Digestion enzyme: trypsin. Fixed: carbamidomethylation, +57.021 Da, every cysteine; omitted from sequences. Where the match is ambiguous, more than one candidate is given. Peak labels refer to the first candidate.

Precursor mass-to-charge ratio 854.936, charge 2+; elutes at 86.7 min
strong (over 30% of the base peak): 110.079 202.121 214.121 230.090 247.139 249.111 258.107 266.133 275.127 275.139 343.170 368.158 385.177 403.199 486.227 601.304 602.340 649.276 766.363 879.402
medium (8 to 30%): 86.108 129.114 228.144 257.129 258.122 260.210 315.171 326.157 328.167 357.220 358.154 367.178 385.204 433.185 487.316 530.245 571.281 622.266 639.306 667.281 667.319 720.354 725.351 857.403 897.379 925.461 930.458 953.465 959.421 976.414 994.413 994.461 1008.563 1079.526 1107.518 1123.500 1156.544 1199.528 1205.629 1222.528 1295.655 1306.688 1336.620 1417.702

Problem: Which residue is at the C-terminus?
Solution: K, that is, lysine.

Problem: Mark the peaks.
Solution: y4 at 487.316, y10 at 1205.629, y11 +T at 1306.688, b2 +HH at 275.127, b5 +QTY at 667.281, b6 +V at 766.363, b11 at 1336.620, b12(2+) +L at 725.351, b3-H2O at 385.177, b4-H2O at 486.227, b5-H2O at 649.276

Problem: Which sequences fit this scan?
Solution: HHQTYVDNLNNLIK
P(correct): 0.99
Could also be: -

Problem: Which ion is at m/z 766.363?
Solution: m/z 766.363 is assigned as b6, that is, the first 6 residues (HHQTYV), charge 1+.

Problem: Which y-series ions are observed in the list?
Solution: y4, y10 and y11.

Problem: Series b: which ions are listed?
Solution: b2, b5, b6, b11 and b12.